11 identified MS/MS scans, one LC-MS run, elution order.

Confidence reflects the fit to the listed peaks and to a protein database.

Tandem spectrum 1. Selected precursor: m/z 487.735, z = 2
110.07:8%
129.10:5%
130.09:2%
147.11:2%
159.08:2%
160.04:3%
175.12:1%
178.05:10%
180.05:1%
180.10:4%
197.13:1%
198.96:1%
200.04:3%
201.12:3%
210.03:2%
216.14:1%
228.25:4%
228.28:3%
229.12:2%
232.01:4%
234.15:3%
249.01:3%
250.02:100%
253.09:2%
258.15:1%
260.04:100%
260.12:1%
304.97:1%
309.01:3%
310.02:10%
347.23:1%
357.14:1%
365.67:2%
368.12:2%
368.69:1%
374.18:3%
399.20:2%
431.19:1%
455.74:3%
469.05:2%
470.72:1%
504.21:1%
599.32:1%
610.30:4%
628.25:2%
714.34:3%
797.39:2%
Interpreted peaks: y1 +K 147.11, y2 +S 234.15, y3 +L 347.23, y5 +HD 599.32, y6 +D 714.34, y7^2 +M(+15.99) 431.19, b5 628.25, y1-18 129.10, y1-17 130.09, y2-18 216.14, y7-64^2 399.20, b2-64 197.13, p-64^2 455.74, imm. H 110.07
Possible identities:
1. LM(+15.99)DHDLSK, 90%
Measured neutral mass: 973.455 Da

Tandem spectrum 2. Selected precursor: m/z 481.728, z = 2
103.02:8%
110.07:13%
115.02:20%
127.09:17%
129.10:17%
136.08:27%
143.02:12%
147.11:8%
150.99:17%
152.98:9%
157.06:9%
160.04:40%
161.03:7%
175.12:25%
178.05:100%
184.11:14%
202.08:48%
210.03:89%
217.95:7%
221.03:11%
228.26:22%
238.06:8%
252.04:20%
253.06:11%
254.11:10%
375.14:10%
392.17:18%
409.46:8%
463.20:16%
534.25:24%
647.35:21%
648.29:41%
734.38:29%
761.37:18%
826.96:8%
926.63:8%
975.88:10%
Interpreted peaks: y1 +R 175.12, y3 +GC(+57.02) 392.17, y4 +A 463.20, y5 +A 534.25, y6 +N 648.29, y7 +L 761.37, b2 +SN 202.08, y3-17 375.14
Possible identities:
1. SNLNAAGC(+57.02)R, 99%
Measured neutral mass: 961.441 Da

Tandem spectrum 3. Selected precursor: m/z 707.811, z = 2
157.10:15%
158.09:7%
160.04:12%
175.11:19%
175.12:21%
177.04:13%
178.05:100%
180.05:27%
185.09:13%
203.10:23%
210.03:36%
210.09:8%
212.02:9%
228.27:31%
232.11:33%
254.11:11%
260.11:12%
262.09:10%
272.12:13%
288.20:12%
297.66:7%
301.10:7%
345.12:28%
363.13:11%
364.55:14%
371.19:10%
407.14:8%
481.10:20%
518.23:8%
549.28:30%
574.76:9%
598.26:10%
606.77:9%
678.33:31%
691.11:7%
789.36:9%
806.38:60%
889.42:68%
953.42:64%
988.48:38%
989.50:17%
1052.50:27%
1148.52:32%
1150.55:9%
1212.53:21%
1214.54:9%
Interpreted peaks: y1 +R 175.12, y2 +L 288.20, y4 +C(+57.02)T 549.28, y5 +E 678.33, y6 +Q 806.38, y7 +M(+15.99) 953.42, y8 +V 1052.50, y9 +C(+57.02) 1212.53, y9^2 606.77, b2 +TT 203.10, b3 +C(+57.02) 363.13, y1-17 158.09, y6-17 789.36, y7-64 889.42, y8-17^2 518.23, y9-64 1148.52, b2-18 185.09, b3-18 345.12, a2 175.11, internal C(+57.02)VM(+15.99) 407.14
Possible identities:
1. TTC(+57.02)VM(+15.99)QEC(+57.02)TLR, 99%
Measured neutral mass: 1413.607 Da

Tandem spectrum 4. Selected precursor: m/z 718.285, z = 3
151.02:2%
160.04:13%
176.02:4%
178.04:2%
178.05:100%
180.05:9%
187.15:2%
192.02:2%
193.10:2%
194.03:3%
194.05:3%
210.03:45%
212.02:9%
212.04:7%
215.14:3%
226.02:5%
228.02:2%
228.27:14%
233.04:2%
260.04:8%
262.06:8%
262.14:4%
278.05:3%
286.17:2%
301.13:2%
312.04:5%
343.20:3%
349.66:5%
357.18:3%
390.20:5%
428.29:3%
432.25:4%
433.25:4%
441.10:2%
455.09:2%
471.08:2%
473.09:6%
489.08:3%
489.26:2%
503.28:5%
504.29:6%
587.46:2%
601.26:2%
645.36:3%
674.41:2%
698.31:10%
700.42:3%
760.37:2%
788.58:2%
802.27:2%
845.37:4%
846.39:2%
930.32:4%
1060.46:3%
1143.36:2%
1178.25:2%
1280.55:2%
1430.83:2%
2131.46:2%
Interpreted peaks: y4 601.26, y4^2 301.13, y5 +P 698.31, y5^2 349.66, y6 +F 845.37, y8 +SQ 1060.46, y10 +GY 1280.55, b6 802.27, b8 +AG 930.32
Possible identities:
1. HC(+57.02)DTC(+57.02)QAGYSQFPHC(+57.02)ER, 90%
Measured neutral mass: 2151.833 Da

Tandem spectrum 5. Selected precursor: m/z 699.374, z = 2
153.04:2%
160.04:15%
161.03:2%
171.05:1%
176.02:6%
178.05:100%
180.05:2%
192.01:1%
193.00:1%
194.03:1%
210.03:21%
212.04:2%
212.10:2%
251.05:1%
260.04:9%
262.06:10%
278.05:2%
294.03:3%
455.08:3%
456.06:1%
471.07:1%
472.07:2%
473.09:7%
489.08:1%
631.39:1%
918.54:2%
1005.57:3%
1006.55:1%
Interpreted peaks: y5 631.39, y8 +SSI 918.54, y9 +S 1005.57, b3-18 212.10
Possible identities:
1. GTAYSSSISQLRK, 90%
Measured neutral mass: 1396.733 Da

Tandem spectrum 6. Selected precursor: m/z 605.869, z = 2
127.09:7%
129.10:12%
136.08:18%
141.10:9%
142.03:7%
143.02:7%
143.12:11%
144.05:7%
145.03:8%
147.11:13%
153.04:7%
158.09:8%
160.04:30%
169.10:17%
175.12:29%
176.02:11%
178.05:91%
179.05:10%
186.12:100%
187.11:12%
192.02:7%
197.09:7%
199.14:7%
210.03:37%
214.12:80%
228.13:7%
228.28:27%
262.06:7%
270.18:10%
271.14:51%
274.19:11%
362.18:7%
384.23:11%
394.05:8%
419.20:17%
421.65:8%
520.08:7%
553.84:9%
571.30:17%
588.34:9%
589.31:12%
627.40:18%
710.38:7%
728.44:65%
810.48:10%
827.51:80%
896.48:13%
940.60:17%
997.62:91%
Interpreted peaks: y1 +K 147.11, y5 627.40, y6 +T 728.44, y7 +V 827.51, y8 +I 940.60, y9 +G 997.62, b2 +NV 214.12, b3 +G 271.14, b4 +I 384.23, y1-18 129.10, y7-17 810.48, b2-17 197.09, a2 186.12, internal LN 228.13, internal VGI 270.18
Possible identities:
1. NVGIVTLNRPK, 99%
Measured neutral mass: 1209.723 Da

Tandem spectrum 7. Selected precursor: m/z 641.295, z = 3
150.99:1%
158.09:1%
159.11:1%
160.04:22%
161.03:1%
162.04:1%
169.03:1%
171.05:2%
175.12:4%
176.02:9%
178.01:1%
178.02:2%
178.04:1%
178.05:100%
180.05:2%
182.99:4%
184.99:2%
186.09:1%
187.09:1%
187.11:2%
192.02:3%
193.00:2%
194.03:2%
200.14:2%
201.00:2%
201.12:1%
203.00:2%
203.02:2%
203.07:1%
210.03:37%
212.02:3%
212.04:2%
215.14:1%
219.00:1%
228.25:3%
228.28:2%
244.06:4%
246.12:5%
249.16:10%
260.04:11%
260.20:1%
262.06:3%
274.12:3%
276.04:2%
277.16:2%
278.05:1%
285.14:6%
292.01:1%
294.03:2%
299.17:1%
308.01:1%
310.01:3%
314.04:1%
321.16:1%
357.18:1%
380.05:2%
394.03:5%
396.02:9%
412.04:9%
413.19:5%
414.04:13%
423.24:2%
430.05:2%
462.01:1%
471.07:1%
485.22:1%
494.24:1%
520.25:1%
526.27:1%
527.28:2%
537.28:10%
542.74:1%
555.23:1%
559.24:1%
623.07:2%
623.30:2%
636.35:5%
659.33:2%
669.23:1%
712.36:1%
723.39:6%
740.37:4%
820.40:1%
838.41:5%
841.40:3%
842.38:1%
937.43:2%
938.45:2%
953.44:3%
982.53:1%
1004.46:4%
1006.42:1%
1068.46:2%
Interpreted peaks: y1 +R 175.12, y3 +TF 423.24, y4 +N 537.28, y5 +V 636.35, y6 +S 723.39, y7 +D 838.41, y8 +D 953.44, y9 +D 1068.46, b2 +FH 285.14, b3 +Q 413.19, b4 +L 526.27, b5^2 +D 321.16, b6 +V 740.37, b9^2 +NDD 542.74, y1-17 158.09, y4-17 520.25, y7-18 820.40, b5-18 623.30
Possible identities:
1. FHQLDVNDDDSVNTFR, 99%
From protein: carbonyl reductase (NADPH) (DBV15_11089, A0A4S2JD03); Measured neutral mass: 1920.863 Da

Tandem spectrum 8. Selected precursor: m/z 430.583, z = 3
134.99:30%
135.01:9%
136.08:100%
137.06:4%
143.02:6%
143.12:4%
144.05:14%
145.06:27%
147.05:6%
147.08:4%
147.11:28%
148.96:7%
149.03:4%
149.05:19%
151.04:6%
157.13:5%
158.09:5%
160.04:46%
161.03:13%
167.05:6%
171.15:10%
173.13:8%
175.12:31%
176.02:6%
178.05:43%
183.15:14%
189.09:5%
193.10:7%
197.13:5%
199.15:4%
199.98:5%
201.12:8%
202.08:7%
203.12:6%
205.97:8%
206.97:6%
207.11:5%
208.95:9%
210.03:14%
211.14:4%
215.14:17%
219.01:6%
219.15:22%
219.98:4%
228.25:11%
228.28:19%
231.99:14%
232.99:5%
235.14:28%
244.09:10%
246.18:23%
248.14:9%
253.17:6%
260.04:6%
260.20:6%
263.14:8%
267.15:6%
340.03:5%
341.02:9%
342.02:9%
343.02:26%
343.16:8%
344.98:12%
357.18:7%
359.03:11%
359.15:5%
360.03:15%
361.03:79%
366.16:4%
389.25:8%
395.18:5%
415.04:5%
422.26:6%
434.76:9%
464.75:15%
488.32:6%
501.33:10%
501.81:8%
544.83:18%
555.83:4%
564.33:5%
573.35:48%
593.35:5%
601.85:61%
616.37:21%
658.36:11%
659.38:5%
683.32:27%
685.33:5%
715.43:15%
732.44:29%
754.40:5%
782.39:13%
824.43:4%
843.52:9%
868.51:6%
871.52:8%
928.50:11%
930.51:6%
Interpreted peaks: y1 +R 175.12, y3 +LT 389.25, y4 +V 488.32, y6 +PF 732.44, y9^2 +SLR 544.83, y10^2 +G 573.35, y11^2 +G 601.85, b2 +SG 145.06, b3 +G 202.08, y1-17 158.09, y6-17 715.43, y7-17 871.52, y10-18^2 564.33, y11-17^2 593.35
Possible identities:
1. SGGSLRPFVLTR, 99%
Measured neutral mass: 1288.727 Da

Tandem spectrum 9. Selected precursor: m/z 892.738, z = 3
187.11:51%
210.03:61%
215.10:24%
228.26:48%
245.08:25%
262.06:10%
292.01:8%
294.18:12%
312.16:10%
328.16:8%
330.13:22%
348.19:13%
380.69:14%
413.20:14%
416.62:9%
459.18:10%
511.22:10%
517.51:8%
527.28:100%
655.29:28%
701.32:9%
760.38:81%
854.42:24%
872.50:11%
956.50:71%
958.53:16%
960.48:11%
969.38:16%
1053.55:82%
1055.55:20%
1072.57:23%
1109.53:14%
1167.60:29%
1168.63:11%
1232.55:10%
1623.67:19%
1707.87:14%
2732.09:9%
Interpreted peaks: y6 760.38, y6^2 380.69, y8 +PV 956.50, y9 +P 1053.55, y9^2 527.28, y10 +N 1167.60, y15^2 854.42, y20^2 1109.53, b2 +DV 215.10, b3 +D 330.13, b4 +E 459.18, b9 969.38, b15 1623.67, a2 187.11, internal DE 245.08, internal PPV 294.18, internal PPC(+57.02)SVN 655.29
Possible identities:
1. DVDEC(+57.02)AAAHPPC(+57.02)SVNPPVPC(+57.02)LNTR, 90%
From protein: Cubilin-like (LOC112463092, A0A6J1QWM0); Measured neutral mass: 2675.192 Da

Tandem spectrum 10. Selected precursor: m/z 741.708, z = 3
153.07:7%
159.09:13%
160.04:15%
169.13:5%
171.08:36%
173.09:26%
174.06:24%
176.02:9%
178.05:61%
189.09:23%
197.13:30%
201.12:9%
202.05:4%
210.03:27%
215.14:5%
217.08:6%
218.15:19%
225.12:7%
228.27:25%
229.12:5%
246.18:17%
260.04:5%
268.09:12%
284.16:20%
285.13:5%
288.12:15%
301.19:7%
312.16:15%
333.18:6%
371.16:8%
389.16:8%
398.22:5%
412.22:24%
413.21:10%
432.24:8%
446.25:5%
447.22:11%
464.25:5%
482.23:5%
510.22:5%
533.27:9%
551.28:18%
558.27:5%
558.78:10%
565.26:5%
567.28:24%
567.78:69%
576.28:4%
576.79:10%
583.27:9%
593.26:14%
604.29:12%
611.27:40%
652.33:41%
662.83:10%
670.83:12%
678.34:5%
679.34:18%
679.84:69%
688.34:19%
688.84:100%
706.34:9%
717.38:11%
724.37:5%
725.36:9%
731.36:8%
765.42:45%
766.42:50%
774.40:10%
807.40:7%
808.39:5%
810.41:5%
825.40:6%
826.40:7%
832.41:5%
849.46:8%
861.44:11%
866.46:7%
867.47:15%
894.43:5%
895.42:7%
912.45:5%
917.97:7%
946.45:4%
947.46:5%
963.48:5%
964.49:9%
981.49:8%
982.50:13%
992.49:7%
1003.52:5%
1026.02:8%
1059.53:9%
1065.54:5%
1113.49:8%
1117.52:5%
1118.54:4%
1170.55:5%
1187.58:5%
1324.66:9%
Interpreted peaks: y2 +AK 218.15, y3 +D 333.18, y4 +V 432.24, y6 +GD 604.29, y7 +I 717.38, y8 +D 832.41, y11 +GGI 1059.53, y12 +Q 1187.58, y13 +H 1324.66, y13^2 662.83, y14^2 +H 731.36, y16^2 +LF 861.44, y17^2 +I 917.97, y19^2 +DT 1026.02, b2 +TA 173.09, b3 +D 288.12, b4 +T 389.16, b15^2 810.41, y2-17 201.12, y9-18^2 464.25, y12-17 1170.55, b4-18 371.16
Possible identities:
1. TADTILFHHQGGIDIGDVDAK, 90%
Measured neutral mass: 2222.102 Da

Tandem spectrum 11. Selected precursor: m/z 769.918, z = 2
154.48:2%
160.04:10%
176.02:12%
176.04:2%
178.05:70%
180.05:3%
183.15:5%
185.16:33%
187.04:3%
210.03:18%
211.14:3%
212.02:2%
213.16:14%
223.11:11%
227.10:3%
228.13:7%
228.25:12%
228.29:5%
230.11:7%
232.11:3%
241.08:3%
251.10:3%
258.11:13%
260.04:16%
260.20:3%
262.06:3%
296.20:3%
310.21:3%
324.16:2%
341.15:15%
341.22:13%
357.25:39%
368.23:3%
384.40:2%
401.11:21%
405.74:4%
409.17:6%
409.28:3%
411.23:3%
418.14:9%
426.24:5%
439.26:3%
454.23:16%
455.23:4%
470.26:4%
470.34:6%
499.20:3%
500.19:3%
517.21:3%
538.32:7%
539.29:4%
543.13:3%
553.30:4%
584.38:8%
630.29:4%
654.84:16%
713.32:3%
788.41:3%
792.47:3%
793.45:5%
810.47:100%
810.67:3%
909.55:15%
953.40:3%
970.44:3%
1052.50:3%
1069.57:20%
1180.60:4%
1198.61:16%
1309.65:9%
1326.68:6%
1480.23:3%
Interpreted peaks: y2 +LK 260.20, y3 +P 357.25, y4 +L 470.34, y5 +N 584.38, y7 +PE 810.47, y7^2 405.74, y8 +V 909.55, y9 +C(+57.02) 1069.57, y10 +E 1198.61, y11 +Q 1326.68, b2 +LV 213.16, b3 +Q 341.22, b4 +E 470.26, b5 +C(+57.02) 630.29, y7-18 792.47, y7-17 793.45, y10-18 1180.60, y11-17 1309.65, y11-18^2 654.84, a2 185.16, internal LP-28 183.15, internal LP 211.14, internal PE 227.10, internal VQ 228.13, internal QE-28 230.11, internal QE 258.11, internal PEN 341.15, internal QEC(+57.02) 418.14, internal PENL 454.23, internal VQEC(+57.02) 517.21
Possible identities:
1. LVQEC(+57.02)VPENLPLK, 99%
From protein: Lambda-crystallin-like protein (DBV15_04130, A0A4S2KW69); Measured neutral mass: 1537.821 Da

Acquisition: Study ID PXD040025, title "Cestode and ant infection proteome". Species of origin: Temnothorax nylanderi. The study asks how the cestode Anomotaenia brevis changes its ant intermediate host Temnothorax nylanderi, which lives longer and changes behaviour and colour when infected. Haemolymph proteomes of infected ants and uninfected ants were compared to find parasite-secreted proteins and shifts in host proteins. The peptides come from proteins digested with trypsin. MS/MS on Q Exactive HF, fragmentation by HCD.